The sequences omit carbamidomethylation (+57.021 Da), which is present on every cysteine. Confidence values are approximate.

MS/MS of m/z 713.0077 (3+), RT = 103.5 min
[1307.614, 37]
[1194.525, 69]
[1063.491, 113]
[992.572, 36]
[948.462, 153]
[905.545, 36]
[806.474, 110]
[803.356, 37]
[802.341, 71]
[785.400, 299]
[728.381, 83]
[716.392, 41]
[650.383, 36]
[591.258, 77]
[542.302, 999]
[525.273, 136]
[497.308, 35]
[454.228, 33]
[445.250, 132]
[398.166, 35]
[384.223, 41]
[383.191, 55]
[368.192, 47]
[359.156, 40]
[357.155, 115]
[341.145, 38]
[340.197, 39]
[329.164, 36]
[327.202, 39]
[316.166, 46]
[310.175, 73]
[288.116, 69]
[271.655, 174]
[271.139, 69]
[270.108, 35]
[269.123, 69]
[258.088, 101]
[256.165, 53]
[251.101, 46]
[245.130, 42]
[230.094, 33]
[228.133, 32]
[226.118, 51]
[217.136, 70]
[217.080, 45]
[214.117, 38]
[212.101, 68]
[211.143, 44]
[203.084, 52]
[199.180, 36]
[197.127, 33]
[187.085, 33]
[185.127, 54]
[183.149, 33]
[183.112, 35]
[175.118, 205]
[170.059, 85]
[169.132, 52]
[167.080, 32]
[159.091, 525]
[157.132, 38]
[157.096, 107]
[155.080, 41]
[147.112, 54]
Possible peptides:
* GVSEAALAMLMDYGWPGNVR	99%
Mods: none
Cleavages seen: 10 of 19
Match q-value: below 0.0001
Neutral mass: 2136.001 Da
Annotation: internal PG (155.080), b(2) (157.096), internal AL-CO (157.132), immonium W (159.091), y(1) (175.118), internal AL (185.127), internal AM (203.084), internal NV (214.117), internal SE (217.080), internal ML-CO (217.136), b(3)-H2O (226.118), internal ML (245.130), internal AAL (256.165), internal PGN (269.123), internal SEA-H2O (270.108), internal GNV (271.139), y(5)++ (271.655), internal SEA (288.116), internal LAM (316.166), internal AALA (327.202), internal SEAA (359.156), internal PGNV (368.192), y(4) (445.250), y(5)-NH3 (525.273), y(5) (542.302), y(6) (728.381), y(7) (785.400), y(8) (948.462), y(9) (1063.491), y(10) (1194.525), y(11) (1307.614)

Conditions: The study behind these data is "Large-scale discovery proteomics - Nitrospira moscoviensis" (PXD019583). Source species: Nitrospira moscoviensis. Experimental condition: run type: fraction series; strain: M-1; genome: NZ_CP011801.1; material: cells; medium: NOB mineral salts medium with nitrite; setting: membrane bioreactor, steady state; extract: soluble protein fraction, high pH reversed-phase fractionated; fraction: high pH fraction 8. Protease for the digest: trypsin. Recorded on Q Exactive.